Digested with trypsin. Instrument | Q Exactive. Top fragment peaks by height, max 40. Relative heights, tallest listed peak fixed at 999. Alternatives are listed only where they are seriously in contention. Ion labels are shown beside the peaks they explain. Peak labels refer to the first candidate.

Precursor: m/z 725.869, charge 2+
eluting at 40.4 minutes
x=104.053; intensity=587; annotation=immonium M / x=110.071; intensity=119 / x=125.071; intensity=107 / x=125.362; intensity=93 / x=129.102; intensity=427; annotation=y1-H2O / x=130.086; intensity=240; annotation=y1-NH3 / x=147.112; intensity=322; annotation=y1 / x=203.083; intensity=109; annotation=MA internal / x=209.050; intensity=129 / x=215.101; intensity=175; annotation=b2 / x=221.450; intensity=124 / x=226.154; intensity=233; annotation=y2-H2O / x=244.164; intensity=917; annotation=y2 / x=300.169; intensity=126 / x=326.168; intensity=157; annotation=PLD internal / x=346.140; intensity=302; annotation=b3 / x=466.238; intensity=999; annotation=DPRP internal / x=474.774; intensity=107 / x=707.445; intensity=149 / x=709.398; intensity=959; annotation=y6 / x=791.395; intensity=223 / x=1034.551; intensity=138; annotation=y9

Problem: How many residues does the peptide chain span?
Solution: 13 amino acid residues.

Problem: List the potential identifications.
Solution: VDMAPLDPRPDPK
Chance of being right: 99%

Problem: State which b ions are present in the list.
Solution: b2 and b3.